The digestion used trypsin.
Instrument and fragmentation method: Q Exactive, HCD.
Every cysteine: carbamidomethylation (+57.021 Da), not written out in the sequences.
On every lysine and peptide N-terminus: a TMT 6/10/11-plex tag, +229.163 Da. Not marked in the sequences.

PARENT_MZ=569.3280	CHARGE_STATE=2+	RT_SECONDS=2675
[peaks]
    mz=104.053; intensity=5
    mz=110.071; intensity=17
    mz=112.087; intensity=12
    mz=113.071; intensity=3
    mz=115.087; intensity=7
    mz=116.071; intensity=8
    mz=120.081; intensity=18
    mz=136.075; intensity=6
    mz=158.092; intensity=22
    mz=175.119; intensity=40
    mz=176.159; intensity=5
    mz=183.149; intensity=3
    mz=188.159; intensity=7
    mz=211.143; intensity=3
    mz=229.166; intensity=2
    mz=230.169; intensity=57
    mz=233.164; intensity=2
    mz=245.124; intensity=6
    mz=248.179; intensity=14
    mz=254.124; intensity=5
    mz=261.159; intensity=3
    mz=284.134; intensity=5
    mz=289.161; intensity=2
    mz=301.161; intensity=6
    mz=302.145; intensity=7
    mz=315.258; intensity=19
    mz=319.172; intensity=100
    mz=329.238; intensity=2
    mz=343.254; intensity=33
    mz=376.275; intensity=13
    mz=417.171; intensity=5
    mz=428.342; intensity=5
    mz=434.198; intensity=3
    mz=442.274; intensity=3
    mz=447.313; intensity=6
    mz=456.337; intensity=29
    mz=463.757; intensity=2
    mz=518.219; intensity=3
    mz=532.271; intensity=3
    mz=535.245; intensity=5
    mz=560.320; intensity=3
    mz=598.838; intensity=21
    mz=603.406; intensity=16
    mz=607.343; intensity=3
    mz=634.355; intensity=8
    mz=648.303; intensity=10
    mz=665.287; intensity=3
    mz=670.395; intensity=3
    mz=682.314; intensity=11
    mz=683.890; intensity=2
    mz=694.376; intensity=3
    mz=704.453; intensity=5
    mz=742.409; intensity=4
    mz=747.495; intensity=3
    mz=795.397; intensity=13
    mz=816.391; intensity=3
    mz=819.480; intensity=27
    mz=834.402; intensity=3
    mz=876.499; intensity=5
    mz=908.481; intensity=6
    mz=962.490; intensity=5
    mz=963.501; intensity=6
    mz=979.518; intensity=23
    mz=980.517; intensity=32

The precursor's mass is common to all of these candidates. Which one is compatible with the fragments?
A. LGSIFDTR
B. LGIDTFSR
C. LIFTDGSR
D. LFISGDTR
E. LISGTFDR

Answer: C, LIFTDGSR.

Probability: 0.99
Assigned peaks: Imm-R-NH3 = 112.087 | Imm-F = 120.081 | y1-NH3 = 158.092 | y1 = 175.119 | tag ion = 230.169 | internal IF-CO = 233.164 | y2-NH3 = 245.124 | internal IF = 261.159 | y3-H2O = 301.161 | y3-NH3 = 302.145 | a1 = 315.258 | y3 = 319.172 | b1 = 343.254 | y4-NH3 = 417.171 | a2 = 428.342 | y4 = 434.198 | b2 = 456.337 | y5-NH3 = 518.219 | y5 = 535.245 | p-H2O²⁺ = 560.320 | b3 = 603.406 | y6-NH3 = 665.287 | y6 = 682.314 | b4 = 704.453 | y7 = 795.397 | b5 = 819.480 | b6 = 876.499